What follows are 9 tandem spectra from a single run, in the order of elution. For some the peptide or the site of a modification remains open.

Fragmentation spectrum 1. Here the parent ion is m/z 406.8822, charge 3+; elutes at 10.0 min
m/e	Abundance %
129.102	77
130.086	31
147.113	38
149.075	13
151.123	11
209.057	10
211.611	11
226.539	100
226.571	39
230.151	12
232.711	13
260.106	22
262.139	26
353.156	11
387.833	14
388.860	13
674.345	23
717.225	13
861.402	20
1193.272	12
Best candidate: KTKPSTAQDDK
ID confidence: 0.90
Mods: none
Cleavages seen: 4 of 10
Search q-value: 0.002
Assignments:
ion	m/z
y1-H2O+	129.102
y1+	147.113
y1-NH3+	130.086
y2+	262.139
y8+	861.402
b2+	230.151

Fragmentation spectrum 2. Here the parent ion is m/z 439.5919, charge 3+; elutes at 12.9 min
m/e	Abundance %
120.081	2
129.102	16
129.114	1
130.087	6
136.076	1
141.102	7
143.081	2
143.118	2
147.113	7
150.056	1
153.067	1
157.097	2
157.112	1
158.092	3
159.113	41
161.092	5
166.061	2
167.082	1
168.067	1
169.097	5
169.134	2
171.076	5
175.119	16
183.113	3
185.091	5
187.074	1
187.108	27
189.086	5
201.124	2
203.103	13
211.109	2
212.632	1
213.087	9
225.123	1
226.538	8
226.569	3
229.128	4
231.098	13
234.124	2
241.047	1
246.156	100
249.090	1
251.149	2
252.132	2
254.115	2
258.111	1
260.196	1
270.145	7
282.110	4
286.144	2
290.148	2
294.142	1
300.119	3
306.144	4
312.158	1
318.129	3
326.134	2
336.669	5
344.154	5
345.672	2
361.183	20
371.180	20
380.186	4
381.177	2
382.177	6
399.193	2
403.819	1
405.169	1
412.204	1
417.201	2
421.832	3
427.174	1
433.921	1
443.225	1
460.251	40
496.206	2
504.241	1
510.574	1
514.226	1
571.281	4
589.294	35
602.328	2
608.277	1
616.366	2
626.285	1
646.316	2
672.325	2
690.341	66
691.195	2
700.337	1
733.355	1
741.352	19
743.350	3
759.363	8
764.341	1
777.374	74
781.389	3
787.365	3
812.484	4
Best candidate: KTM[Oxidation]KPVEQVLK
ID confidence: 0.90
Mods: oxidation on M3
Cleavages seen: 5 of 10
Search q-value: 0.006
Assignments:
ion	m/z
y1-H2O+	129.102
y1+	147.113
y1-NH3+	130.087
y7+	812.484
y5+	616.366
b5+	602.328
precursor-NH3+++	433.921
y2+	260.196
Further peaks fit a co-eluting peptide: VSTEVDAR/2 at m/z 438.72, with y1+ 175.119, b2+ 187.108, y2+ 246.156, y3+ 361.183, y4+ 460.251, y5+ 589.294, y6+ 690.341, y7+ 777.374

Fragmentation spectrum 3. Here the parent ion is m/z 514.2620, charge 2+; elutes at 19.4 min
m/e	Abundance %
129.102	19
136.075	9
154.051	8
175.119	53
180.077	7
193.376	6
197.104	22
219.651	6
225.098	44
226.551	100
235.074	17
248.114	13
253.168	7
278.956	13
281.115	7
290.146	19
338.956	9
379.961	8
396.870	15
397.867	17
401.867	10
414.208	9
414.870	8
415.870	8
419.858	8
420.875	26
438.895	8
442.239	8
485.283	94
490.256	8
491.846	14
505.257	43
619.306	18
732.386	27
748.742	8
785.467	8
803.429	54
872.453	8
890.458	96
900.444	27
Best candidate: HSALSIEDR
ID confidence: 0.99
Mods: none
Cleavages seen: 6 of 8
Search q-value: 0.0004
Assignments:
ion	m/z
y8+	890.458
y7+	803.429
y1+	175.119
b2+	225.098
precursor-H2O++	505.257
y6+	732.386
a2+	197.104
y2+	290.146
y5+	619.306
y8-H2O+	872.453

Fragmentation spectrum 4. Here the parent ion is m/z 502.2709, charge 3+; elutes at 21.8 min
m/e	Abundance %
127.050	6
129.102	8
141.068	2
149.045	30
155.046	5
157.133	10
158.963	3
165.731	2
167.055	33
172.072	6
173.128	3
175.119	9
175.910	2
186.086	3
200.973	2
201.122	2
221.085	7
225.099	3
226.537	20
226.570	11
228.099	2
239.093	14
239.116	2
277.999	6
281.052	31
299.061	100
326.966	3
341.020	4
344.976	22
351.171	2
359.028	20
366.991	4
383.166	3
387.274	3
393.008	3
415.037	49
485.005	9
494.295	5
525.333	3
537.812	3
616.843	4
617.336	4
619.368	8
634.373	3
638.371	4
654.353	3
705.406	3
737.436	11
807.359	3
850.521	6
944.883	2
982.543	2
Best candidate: GNTSASHIVNHLVR
ID confidence: 0.90
Mods: none
Cleavages seen: 9 of 13
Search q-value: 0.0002
Assignments:
ion	m/z
y6+	737.436
y1+	175.119
y7+	850.521
b2+	172.072
b2-NH3+	155.046
y8++	494.295
y5+	638.371
y11++	616.843
y9++	537.812
y3+	387.274

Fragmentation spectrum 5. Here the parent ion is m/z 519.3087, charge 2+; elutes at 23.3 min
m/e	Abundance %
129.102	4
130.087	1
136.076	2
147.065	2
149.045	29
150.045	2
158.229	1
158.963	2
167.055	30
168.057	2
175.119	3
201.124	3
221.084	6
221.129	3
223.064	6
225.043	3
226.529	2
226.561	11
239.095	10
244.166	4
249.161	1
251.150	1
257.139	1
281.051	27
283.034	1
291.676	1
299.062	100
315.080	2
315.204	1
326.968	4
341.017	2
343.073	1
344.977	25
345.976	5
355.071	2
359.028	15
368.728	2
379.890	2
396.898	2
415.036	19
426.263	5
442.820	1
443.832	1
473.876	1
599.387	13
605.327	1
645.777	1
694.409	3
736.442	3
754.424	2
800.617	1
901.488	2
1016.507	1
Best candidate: STIHPILTR
ID confidence: 0.90
Mods: none
Cleavages seen: 3 of 8
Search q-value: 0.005
Assignments:
ion	m/z
y5+	599.387
y6+	736.442
y1+	175.119
y6++	368.728

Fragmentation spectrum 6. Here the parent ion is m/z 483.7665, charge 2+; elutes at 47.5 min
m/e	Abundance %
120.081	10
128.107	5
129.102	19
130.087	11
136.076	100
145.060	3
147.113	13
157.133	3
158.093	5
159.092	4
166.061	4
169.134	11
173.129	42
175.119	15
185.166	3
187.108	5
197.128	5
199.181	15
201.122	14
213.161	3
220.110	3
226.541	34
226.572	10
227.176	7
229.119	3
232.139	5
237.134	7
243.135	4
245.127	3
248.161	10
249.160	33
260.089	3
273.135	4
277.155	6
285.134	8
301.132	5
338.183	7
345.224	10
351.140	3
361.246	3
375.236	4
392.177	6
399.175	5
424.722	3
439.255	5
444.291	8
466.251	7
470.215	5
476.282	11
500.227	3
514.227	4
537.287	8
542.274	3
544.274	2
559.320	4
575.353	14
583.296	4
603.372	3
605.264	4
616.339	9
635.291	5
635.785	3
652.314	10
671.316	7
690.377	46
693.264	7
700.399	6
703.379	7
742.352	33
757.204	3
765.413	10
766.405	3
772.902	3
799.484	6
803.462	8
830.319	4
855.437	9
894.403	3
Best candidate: YLDVTLSR
ID confidence: 0.99
Mods: none
Cleavages seen: 6 of 7
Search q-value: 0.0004
Assignments:
ion	m/z
imm(Y)	136.076
y6+	690.377
a2+	249.160
y1+	175.119
y5+	575.353
y4+	476.282
y7+	803.462
b2+	277.155
y1-NH3+	158.093
y3+	375.236
y2-NH3+	245.127
Further peaks fit a co-eluting peptide: FHNALYSGDVLGR/3 at m/z 483.58, with y2+ 232.139, b2+ 285.134, y3+ 345.224, b3+ 399.175, y4+ 444.291, b4+ 470.215, y5+ 559.320, b5+ 583.296, y6+ 616.339

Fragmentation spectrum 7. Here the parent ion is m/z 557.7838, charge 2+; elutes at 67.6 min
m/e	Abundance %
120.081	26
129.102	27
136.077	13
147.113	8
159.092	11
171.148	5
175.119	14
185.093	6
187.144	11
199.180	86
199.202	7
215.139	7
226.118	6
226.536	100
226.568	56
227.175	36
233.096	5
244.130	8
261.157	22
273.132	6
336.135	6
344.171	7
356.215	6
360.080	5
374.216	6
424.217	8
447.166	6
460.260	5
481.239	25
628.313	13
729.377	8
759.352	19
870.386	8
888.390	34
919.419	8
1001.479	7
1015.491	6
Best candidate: LLEMFGYNK
ID confidence: 0.99
Mods: none
Cleavages seen: 8 of 8
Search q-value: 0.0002
Assignments:
ion	m/z
a2+	199.180
b2+	227.175
y7+	888.390
y1-H2O+	129.102
imm(F)	120.081
y4+	481.239
y2+	261.157
y6+	759.352
imm(Y)	136.077
y5+	628.313
y7-H2O+	870.386
y3+	424.217
y1+	147.113
y2-NH3+	244.130
y8+	1001.479
internal MFG	336.135
b3+	356.215

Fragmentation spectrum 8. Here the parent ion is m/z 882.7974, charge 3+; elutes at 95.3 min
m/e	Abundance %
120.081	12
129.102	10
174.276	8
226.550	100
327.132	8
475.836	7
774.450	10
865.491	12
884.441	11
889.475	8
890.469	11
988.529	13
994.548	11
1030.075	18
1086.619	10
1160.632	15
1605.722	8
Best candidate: MDGTALAQEIASGKITAVDAVTAVASR
ID confidence: 0.60
Assignments:
ion	m/z
y12+	1160.632
y10+	988.529
y18++	865.491
y8+	774.450
y9+	889.475

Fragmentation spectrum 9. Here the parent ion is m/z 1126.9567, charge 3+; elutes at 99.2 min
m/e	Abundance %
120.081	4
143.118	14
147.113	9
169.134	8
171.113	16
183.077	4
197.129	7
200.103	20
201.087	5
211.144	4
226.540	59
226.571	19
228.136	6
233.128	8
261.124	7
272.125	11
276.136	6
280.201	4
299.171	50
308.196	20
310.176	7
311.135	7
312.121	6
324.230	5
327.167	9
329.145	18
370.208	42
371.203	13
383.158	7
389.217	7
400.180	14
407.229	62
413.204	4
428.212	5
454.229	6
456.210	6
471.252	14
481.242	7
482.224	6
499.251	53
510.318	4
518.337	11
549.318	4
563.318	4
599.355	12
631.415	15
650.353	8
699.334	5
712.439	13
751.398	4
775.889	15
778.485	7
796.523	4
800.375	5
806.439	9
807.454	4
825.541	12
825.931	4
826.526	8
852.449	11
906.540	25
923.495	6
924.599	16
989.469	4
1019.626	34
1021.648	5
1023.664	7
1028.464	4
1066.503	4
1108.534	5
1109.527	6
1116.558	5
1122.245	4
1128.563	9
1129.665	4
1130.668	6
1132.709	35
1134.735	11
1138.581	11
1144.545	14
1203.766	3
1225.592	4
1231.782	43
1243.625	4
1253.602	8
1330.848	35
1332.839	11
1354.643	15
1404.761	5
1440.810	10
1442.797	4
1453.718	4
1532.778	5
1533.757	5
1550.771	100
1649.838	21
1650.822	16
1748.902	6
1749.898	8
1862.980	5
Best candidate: AVQAEPPIPLIFQLLVVPVTDNTATTSGVPYK
ID confidence: 0.99
Mods: none
Cleavages seen: 20 of 31
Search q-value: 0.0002
Assignments:
ion	m/z
y15+	1550.771
y3+	407.229
b5+	499.251
b3+	299.171
b4+	370.208
y16+	1649.838
internal QA	200.103
internal PPI	308.196
internal QAE	329.145
b2+	171.113
y15++	775.889
internal PPIPLI	631.415
y13+	1354.643
a2+	143.118
internal PLIFQL	712.439
internal PLIFQ	599.355
internal PPIPL	518.337
y8+	852.449
y11+	1138.581
y27++	1440.810
y1+	147.113
b8+	806.439
y17+ 13C	1749.898
internal PY-CO	233.128
y12+	1253.602
internal VP-CO	169.134
y6+	650.353
y3-H2O+	389.217
internal VP	197.129
b5-H2O+	481.242
y2+	310.176
internal PY	261.124
internal QAE-H2O	311.135
internal FQ	276.136
internal VQ	228.136
y17+	1748.902
b11+ 13C	1130.668
b5-NH3+	482.224
y15-NH3+	1533.757
internal IPL	324.230
internal VQAE	428.212
internal AE	201.087
y5+	563.318
internal AE-H2O	183.077
b11+	1129.665
internal PVTD	413.204
y7+	751.398
internal PI	211.144
y14+	1453.718
imm(F)	120.081

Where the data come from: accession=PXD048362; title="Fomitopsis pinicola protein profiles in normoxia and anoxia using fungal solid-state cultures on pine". Organism of origin: Fomitopsis pinicola. The proteins underwent trypsin digestion. MS/MS acquired on Orbitrap Exploris 480.